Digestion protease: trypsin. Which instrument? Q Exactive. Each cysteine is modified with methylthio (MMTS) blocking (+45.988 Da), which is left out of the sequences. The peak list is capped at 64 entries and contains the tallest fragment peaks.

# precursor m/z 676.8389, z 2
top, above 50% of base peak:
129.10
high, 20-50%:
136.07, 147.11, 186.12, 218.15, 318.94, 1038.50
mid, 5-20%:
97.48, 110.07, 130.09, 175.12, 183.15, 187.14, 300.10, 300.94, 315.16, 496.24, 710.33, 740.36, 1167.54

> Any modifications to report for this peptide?
No reportable modification.

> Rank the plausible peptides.
GKESLQDVYDAK, 99%

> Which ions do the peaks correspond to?
147.11 y1 | 218.15 y2 | 496.24 y4 | 710.33 y6 | 1038.50 y9 | 1167.54 y10 | 186.12 b2 | 315.16 b3 | 129.10 y1-H2O | 130.09 y1-NH3 | 740.36 b7-H2O | 136.07 imm. Y

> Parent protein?
tRNA threonylcarbamoyladenosine dehydratase 2 (TCD2, P36101), residues 417 to 428.

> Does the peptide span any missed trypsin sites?
1 in total, after K2.

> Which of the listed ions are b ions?
b2 and b3.

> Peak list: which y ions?
y1, y2, y4, y6, y9 and y10.